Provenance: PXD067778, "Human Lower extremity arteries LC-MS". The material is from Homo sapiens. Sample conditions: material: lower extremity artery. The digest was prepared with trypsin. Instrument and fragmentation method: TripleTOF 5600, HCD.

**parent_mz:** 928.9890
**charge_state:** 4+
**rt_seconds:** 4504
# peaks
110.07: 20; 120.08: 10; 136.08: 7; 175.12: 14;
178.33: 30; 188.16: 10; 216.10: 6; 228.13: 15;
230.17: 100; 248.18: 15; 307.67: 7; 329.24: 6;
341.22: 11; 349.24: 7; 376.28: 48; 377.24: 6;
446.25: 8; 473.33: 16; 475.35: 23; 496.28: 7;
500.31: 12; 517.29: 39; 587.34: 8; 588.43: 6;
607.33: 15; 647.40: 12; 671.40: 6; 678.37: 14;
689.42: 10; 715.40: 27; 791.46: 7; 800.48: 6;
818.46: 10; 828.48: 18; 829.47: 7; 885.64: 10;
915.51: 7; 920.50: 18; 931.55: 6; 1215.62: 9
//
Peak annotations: 110.07 [Imm-H], 230.17 [tag ion], 376.28 [y1], 500.31 [b3], 587.34 [b4], 689.42 [y4], 715.40 [b5], 800.48 [a6], 818.46 [y5], 828.48 [b6], 915.51 [b7], 931.55 [y6], 1215.62 [b10]
Peptide call: [+229.1629]-AAQSQLSQGDLVVAIDGVNTDTMTHLEAQNK[+229.1629]
Certainty: 90%
Mods: a TMT 6/10/11-plex tag on the N-terminus and a TMT 6/10/11-plex tag on K31
Elemental formula: C151[13C]8H264N42[15N]2O55S
Monoisotopic mass: 3711.9143 Da
Share of listed intensity explained: 46%
Bonds covered: 10 of 30
Protein match: LIM domain-binding protein 3 (LDB3, O75112)
Residues: 38-68
Taxon: Homo sapiens